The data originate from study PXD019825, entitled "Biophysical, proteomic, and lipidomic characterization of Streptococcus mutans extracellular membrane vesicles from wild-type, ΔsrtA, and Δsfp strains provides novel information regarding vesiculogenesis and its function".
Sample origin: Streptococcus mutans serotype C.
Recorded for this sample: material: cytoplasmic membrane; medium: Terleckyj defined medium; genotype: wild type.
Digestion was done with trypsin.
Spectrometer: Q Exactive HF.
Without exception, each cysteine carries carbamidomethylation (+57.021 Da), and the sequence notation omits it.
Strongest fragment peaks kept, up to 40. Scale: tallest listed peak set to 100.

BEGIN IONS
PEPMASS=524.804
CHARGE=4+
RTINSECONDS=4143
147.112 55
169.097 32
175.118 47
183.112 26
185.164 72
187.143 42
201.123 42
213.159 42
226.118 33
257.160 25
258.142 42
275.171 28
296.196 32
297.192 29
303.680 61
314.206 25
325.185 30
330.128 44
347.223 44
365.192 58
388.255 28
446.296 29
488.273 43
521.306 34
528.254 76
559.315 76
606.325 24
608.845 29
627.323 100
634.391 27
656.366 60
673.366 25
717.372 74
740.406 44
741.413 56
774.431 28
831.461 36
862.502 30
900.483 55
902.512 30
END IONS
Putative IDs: {"VITLPAGVEVTNKDNVVTVK": 0.90}
Share of listed intensity explained: 34%
Cleavages seen: 9 of 19
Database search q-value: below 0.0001
Source protein: Large ribosomal subunit protein uL6 (rplF, Q8DS28)
Protein positions: 8-27
Taxon: Streptococcus mutans
Stretches of unproven order: V1-I2, L4-V8, T11-K13, D14-V16, T18-V19
Marked peaks: 147.112: y1; 185.164: a2; 213.159: b2; 226.118: PAG internal; 296.196: b3-H2O; 314.206: b3; 325.185: PAGV internal; 347.223: y3; 446.296: y4; 559.315: y10++; 608.845: y11++; 634.391: b7-H2O; 673.366: y12++; 774.431: y7; 862.502: b9-H2O
Likely interfering peptide: NIHYVIIDDVIQK [z=3] - 275.171: y2; 365.192: b3; 388.255: y3; 528.254: b4; 627.323: b5; 717.372: y6; 740.406: b6